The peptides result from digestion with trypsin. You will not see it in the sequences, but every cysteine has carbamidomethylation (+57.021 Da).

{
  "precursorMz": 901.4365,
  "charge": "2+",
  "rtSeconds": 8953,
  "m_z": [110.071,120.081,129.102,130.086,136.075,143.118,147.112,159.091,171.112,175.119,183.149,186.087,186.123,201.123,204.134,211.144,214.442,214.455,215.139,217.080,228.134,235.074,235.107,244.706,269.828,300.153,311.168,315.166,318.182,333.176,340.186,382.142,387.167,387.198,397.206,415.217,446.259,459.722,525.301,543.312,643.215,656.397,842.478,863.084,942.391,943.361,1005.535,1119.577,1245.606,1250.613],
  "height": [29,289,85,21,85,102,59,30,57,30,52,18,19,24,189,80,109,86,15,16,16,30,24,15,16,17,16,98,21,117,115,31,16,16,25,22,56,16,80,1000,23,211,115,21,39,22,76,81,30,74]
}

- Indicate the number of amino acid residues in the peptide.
  The peptide is 15 residues long.

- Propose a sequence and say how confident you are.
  {"GIFSM(ox)MNYWLPLEGK": "fairly high, 95%"}

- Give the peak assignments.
  immonium F	120.081
y1-H2O	129.102
y1-NH3	130.086
immonium Y	136.075
a2	143.118
y1	147.112
immonium W	159.091
b2	171.112
internal-LP-CO	183.149
y2-H2O	186.123
y2	204.134
internal-LP	211.144
internal-SM(ox)	235.074
internal-FS	235.107
internal-LEG	300.153
y3-H2O	315.166
b3	318.182
y3	333.176
internal-PLE	340.186
internal-FSM(ox)	382.142
b4-H2O	387.198
internal-PLEG	397.206
y4	446.259
y5-H2O	525.301
y5	543.312
y6	656.397
y7	842.478
b8-H2O	942.391
b8-NH3	943.361
y8	1005.535
y9	1119.577
y10	1250.613